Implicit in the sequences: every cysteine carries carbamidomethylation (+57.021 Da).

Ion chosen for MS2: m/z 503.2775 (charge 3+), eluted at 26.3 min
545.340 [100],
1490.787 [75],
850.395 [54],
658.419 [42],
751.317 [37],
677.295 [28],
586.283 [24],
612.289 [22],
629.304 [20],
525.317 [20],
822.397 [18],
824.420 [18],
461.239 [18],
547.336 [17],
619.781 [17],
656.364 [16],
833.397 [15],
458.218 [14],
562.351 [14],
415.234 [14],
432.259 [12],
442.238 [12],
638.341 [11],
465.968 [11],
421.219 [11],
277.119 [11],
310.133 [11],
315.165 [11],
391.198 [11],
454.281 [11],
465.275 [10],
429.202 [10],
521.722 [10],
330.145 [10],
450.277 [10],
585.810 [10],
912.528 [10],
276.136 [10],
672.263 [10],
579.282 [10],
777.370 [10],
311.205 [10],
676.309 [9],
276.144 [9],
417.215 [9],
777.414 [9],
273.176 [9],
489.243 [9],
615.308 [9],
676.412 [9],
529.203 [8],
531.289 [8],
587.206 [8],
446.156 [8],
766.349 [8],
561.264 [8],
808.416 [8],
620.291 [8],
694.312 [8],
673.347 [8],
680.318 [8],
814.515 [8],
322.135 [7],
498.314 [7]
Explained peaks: 273.18 [y4^2], 315.17 [b3], 415.23 [y3-NH3], 432.26 [y3], 465.28 [y8^2], 545.34 [y4], 561.26 [b5-H2O], 579.28 [b5], 658.42 [y5], 694.31 [b6], 751.32 [b7], 814.52 [y7], 822.40 [a8], 850.40 [b8], 912.53 [y8-NH3]
Candidates, best first:
- KGETYN[Deamidated]GVLLEKR (near certain, 99%)
Modified residues: deamidation on N6
Precursor mass error: +4.3 ppm
Intensity explained: 35%
Cleavages seen: 7 of 12
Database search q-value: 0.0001
Protein match: Beta-barrel assembly machine subunit BamA (SAMN05444388_101222, A0A1M5G2H4)
Location: 322-334
Species: Flavobacterium johnsoniae
Neutral mass: 1506.811 Da
Residues the ladder does not order: K1-E3, T4-Y5, E11-R13

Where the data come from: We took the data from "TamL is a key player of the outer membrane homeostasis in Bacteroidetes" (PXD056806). Biological source: Flavobacterium johnsoniae. Conditions of this sample: medium: CYE medium. Enzyme: trypsin. The spectra were recorded on timsTOF Pro.